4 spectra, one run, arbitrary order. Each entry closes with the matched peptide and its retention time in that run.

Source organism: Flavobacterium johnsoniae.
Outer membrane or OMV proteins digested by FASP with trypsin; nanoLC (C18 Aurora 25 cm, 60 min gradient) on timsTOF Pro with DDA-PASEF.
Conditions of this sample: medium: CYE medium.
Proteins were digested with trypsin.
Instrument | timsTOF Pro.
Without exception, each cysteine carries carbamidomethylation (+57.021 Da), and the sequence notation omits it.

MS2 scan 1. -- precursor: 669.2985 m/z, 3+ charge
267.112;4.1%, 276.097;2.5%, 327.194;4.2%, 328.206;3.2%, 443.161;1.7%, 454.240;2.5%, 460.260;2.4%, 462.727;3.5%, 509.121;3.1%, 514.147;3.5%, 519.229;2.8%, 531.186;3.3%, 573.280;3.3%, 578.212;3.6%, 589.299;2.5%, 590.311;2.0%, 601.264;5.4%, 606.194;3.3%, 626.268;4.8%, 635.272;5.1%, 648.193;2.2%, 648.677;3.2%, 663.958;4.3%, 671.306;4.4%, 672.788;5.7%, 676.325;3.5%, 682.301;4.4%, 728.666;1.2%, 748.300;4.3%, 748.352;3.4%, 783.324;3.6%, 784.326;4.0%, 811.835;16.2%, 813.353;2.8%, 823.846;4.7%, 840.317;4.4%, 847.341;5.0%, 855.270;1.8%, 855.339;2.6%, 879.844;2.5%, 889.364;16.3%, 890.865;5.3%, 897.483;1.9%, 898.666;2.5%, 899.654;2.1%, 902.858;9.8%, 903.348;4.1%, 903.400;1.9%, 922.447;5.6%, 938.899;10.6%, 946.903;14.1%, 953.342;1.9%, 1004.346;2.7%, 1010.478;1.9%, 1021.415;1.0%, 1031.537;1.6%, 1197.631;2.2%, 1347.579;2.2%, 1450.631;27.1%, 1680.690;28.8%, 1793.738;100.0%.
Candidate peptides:
1) IVNGGDSYYDFGEERER (prob. 0.99)
What each peak is:
267.112;4.1% [?], 276.097;2.5% [?], 327.194;4.2% [?], 328.206;3.2% [?], 443.161;1.7% [?], 454.240;2.5% [?], 460.260;2.4% [y3], 462.727;3.5% [?], 509.121;3.1% [?], 514.147;3.5% [?], 519.229;2.8% [y8++], 531.186;3.3% [?], 573.280;3.3% [?], 578.212;3.6% [?], 589.299;2.5% [y4], 590.311;2.0% [?], 601.264;5.4% [?], 606.194;3.3% [?], 626.268;4.8% [b7-NH3], 635.272;5.1% [?], 648.193;2.2% [?], 648.677;3.2% [?], 663.958;4.3% [?], 671.306;4.4% [?], 672.788;5.7% [?], 676.325;3.5% [?], 682.301;4.4% [y10++], 728.666;1.2% [?], 748.300;4.3% [?], 748.352;3.4% [?], 783.324;3.6% [y12++], 784.326;4.0% [?], 811.835;16.2% [y13++], 813.353;2.8% [?], 823.846;4.7% [?], 840.317;4.4% [?], 847.341;5.0% [?], 855.270;1.8% [?], 855.339;2.6% [?], 879.844;2.5% [?], 889.364;16.3% [?], 890.865;5.3% [?], 897.483;1.9% [?], 898.666;2.5% [?], 899.654;2.1% [?], 902.858;9.8% [?], 903.348;4.1% [?], 903.400;1.9% [?], 922.447;5.6% [y7], 938.899;10.6% [?], 946.903;14.1% [y16++], 953.342;1.9% [?], 1004.346;2.7% [?], 1010.478;1.9% [?], 1021.415;1.0% [?], 1031.537;1.6% [?], 1197.631;2.2% [?], 1347.579;2.2% [?], 1450.631;27.1% [y11], 1680.690;28.8% [?], 1793.738;100.0% [y15].
Recorded at 41.1 min

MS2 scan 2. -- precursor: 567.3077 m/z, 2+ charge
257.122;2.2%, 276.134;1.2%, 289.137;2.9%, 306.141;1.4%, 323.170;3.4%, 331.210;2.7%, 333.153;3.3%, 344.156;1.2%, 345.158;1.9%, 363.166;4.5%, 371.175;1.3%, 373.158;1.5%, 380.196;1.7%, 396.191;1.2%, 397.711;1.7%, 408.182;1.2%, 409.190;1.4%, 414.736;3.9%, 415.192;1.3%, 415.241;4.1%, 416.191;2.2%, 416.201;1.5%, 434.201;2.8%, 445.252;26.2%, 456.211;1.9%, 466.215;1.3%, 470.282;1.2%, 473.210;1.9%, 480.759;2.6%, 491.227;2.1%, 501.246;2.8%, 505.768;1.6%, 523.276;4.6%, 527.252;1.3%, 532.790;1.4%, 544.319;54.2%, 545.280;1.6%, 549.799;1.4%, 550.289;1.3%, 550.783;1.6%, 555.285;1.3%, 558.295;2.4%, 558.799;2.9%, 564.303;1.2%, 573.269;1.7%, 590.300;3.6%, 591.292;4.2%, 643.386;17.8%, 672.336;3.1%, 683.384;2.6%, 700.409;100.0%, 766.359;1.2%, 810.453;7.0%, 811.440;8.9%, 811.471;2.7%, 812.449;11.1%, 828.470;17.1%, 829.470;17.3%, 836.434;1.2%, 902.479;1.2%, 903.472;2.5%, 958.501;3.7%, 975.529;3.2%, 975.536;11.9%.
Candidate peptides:
1) ASFQGVVNVGR (prob. 0.99)
What each peak is:
257.122;2.2% [?], 276.134;1.2% [int FQ], 289.137;2.9% [?], 306.141;1.4% [b3], 323.170;3.4% [?], 331.210;2.7% [y3], 333.153;3.3% [int FQG], 344.156;1.2% [?], 345.158;1.9% [int SFQ-H2O], 363.166;4.5% [int SFQ], 371.175;1.3% [?], 373.158;1.5% [?], 380.196;1.7% [?], 396.191;1.2% [?], 397.711;1.7% [?], 408.182;1.2% [?], 409.190;1.4% [?], 414.736;3.9% [y8++], 415.192;1.3% [?], 415.241;4.1% [y8++ M+1], 416.191;2.2% [b4-H2O], 416.201;1.5% [?], 434.201;2.8% [b4], 445.252;26.2% [y4], 456.211;1.9% [?], 466.215;1.3% [?], 470.282;1.2% [?], 473.210;1.9% [b5-H2O], 480.759;2.6% [?], 491.227;2.1% [b5], 501.246;2.8% [?], 505.768;1.6% [?], 523.276;4.6% [y10-NH3++], 527.252;1.3% [?], 532.790;1.4% [?], 544.319;54.2% [y5], 545.280;1.6% [?], 549.799;1.4% [?], 550.289;1.3% [?], 550.783;1.6% [?], 555.285;1.3% [?], 558.295;2.4% [parent-H2O++], 558.799;2.9% [parent-NH3++], 564.303;1.2% [?], 573.269;1.7% [b6-NH3], 590.300;3.6% [b6], 591.292;4.2% [?], 643.386;17.8% [y6], 672.336;3.1% [b7-NH3], 683.384;2.6% [y7-NH3], 700.409;100.0% [y7], 766.359;1.2% [?], 810.453;7.0% [?], 811.440;8.9% [y8-NH3], 811.471;2.7% [?], 812.449;11.1% [?], 828.470;17.1% [y8], 829.470;17.3% [y8 M+1], 836.434;1.2% [?], 902.479;1.2% [b9], 903.472;2.5% [?], 958.501;3.7% [y9-NH3], 975.529;3.2% [?], 975.536;11.9% [y9].
Recorded at 44.9 min

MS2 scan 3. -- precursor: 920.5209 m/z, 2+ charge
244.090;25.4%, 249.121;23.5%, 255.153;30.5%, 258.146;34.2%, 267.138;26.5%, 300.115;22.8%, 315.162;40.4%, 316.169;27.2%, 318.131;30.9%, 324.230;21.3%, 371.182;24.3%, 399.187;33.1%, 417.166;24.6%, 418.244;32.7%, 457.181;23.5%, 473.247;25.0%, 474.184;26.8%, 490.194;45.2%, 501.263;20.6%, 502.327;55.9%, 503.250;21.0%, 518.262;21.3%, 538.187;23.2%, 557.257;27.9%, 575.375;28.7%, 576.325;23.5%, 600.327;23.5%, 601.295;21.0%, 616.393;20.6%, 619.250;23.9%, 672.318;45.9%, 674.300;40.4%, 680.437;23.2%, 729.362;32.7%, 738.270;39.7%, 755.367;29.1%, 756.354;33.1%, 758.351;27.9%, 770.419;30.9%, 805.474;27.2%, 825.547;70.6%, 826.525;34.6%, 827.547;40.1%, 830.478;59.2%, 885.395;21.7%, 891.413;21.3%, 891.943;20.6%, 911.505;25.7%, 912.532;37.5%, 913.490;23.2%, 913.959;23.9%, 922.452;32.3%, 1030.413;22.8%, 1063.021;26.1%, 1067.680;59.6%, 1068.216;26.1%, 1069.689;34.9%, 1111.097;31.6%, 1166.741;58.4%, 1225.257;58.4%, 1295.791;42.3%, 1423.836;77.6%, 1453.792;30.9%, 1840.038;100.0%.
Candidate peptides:
1) TESVQEVELPLLLIEK (prob. 0.99)
What each peak is:
244.090;25.4% [?], 249.121;23.5% [?], 255.153;30.5% [?], 258.146;34.2% [y2-H2O], 267.138;26.5% [?], 300.115;22.8% [b3-H2O], 315.162;40.4% [?], 316.169;27.2% [?], 318.131;30.9% [b3], 324.230;21.3% [int LPL], 371.182;24.3% [?], 399.187;33.1% [b4-H2O], 417.166;24.6% [?], 418.244;32.7% [?], 457.181;23.5% [?], 473.247;25.0% [?], 474.184;26.8% [?], 490.194;45.2% [?], 501.263;20.6% [?], 502.327;55.9% [y4], 503.250;21.0% [?], 518.262;21.3% [?], 538.187;23.2% [?], 557.257;27.9% [?], 575.375;28.7% [?], 576.325;23.5% [?], 600.327;23.5% [?], 601.295;21.0% [?], 616.393;20.6% [?], 619.250;23.9% [?], 672.318;45.9% [?], 674.300;40.4% [b6], 680.437;23.2% [?], 729.362;32.7% [?], 738.270;39.7% [?], 755.367;29.1% [b7-H2O], 756.354;33.1% [b7-NH3], 758.351;27.9% [?], 770.419;30.9% [?], 805.474;27.2% [y14++], 825.547;70.6% [y7], 826.525;34.6% [?], 827.547;40.1% [?], 830.478;59.2% [?], 885.395;21.7% [b8-NH3], 891.413;21.3% [?], 891.943;20.6% [?], 911.505;25.7% [parent-H2O++], 912.532;37.5% [?], 913.490;23.2% [?], 913.959;23.9% [?], 922.452;32.3% [?], 1030.413;22.8% [?], 1063.021;26.1% [?], 1067.680;59.6% [y9], 1068.216;26.1% [?], 1069.689;34.9% [?], 1111.097;31.6% [?], 1166.741;58.4% [y10], 1225.257;58.4% [?], 1295.791;42.3% [y11], 1423.836;77.6% [y12], 1453.792;30.9% [?], 1840.038;100.0% [parent].
Recorded at 81.0 min

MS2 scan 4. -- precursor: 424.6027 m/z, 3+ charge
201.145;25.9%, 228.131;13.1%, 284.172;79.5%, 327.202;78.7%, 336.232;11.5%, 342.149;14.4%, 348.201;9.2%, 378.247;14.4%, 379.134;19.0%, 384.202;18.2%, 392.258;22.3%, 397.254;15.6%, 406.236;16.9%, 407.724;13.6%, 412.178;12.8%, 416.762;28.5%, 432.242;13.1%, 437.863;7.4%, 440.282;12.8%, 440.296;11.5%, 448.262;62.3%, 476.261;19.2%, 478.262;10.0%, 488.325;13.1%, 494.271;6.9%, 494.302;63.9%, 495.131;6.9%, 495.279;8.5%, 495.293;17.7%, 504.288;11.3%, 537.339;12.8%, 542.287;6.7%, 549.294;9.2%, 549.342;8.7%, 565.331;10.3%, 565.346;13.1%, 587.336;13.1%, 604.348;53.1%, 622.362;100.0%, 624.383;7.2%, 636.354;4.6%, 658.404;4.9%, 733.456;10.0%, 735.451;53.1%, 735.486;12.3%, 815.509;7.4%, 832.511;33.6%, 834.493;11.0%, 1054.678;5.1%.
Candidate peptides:
1) NLVIPLGAPLHK (prob. 0.90)
What each peak is:
201.145;25.9% [?], 228.131;13.1% [b2], 284.172;79.5% [y2], 327.202;78.7% [b3], 336.232;11.5% [?], 342.149;14.4% [?], 348.201;9.2% [int PLH], 378.247;14.4% [?], 379.134;19.0% [?], 384.202;18.2% [?], 392.258;22.3% [?], 397.254;15.6% [y3], 406.236;16.9% [?], 407.724;13.6% [?], 412.178;12.8% [?], 416.762;28.5% [y8++], 432.242;13.1% [?], 437.863;7.4% [?], 440.282;12.8% [b4], 440.296;11.5% [?], 448.262;62.3% [?], 476.261;19.2% [?], 478.262;10.0% [?], 488.325;13.1% [?], 494.271;6.9% [?], 494.302;63.9% [y4], 495.131;6.9% [?], 495.279;8.5% [?], 495.293;17.7% [?], 504.288;11.3% [?], 537.339;12.8% [b5], 542.287;6.7% [?], 549.294;9.2% [?], 549.342;8.7% [int PLGAPL], 565.331;10.3% [?], 565.346;13.1% [y5], 587.336;13.1% [?], 604.348;53.1% [?], 622.362;100.0% [y6], 624.383;7.2% [?], 636.354;4.6% [?], 658.404;4.9% [?], 733.456;10.0% [?], 735.451;53.1% [y7], 735.486;12.3% [?], 815.509;7.4% [?], 832.511;33.6% [y8], 834.493;11.0% [?], 1054.678;5.1% [?].
Recorded at 65.5 min